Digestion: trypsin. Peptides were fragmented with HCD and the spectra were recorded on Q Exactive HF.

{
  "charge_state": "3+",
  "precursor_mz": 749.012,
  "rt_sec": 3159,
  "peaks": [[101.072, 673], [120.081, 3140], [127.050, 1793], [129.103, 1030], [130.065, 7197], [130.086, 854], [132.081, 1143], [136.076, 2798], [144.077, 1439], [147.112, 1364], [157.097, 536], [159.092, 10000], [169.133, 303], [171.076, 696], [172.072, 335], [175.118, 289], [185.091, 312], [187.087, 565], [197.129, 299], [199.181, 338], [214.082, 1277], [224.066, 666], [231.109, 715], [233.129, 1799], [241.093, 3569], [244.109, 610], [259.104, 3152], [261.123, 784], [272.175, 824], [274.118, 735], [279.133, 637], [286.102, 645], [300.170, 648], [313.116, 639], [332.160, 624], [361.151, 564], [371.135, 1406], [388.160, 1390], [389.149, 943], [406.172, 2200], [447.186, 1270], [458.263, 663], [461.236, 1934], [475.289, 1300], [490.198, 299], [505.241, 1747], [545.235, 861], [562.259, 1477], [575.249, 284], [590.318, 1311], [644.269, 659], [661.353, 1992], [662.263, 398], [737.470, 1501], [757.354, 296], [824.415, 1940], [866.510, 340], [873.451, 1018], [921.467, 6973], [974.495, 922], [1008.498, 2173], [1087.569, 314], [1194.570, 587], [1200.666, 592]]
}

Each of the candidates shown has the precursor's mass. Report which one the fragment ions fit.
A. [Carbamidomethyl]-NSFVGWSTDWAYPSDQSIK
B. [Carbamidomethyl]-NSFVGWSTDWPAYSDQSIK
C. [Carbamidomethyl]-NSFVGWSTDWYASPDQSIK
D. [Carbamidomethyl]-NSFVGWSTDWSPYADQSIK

D fits best.

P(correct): 0.90
Peaks accounted for:
101.07 Q immonium
120.08 F immonium
129.10 y(1)-H2O
130.09 y(1)-NH3
136.08 Y immonium
144.08 a(1)
147.11 y(1)
157.10 int. VG
159.09 W immonium
172.07 b(1)
185.09 int. SP
231.11 a(2)
233.13 int. PY-CO
241.09 b(2)-H2O
244.11 int. GW
259.10 b(2)
261.12 int. PY
274.12 int. WS
332.16 int. PYA
388.16 b(3)-H2O
389.15 b(3)-NH3
406.17 b(3)
447.19 int. PYAD
458.26 y(4)-NH3
461.24 y(8)^2+
475.29 y(4)
505.24 b(4)
545.24 b(5)-NH3
562.26 b(5)
575.25 int. PYADQ
590.32 y(5)
661.35 y(6)
824.42 y(7)
921.47 y(8)
1008.50 y(9)
1194.57 y(10)